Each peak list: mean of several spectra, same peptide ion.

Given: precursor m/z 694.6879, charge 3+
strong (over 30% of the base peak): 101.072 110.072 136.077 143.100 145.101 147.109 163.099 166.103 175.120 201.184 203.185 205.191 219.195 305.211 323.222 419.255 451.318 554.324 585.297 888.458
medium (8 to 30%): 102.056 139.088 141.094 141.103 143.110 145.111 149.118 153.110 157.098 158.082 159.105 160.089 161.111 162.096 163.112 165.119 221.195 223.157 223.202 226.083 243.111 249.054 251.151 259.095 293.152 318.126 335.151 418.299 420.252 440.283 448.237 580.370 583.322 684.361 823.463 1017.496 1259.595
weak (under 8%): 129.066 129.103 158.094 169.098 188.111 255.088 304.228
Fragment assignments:
imm H	110.072
b1+	419.255
imm Y	136.077
intact tag	305.211
imm Q	101.072
y1+	175.120
y7+	888.458
y4+	585.297
a2+	554.324
y3+	448.237
y2+	335.151
y8+	1017.496
b4+	823.463
y4++	293.152
y5+	684.361
b1+ isotope	420.252
y10+	1259.595
imm E	102.056
y2-NH3+	318.126
y1-NH3+	158.094
Candidate sequences: {"[+304.2054]-NYLQNQEGFVHIC[+57.0215]R": "almost certain"}
Calculated monoisotopic mass: 2081.0419 Da
Source protein: Homoserine kinase (thrB, P00547)
Location: 286-299

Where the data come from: Taxonomy: Escherichia coli. Tandem mass spectra were obtained by HCD.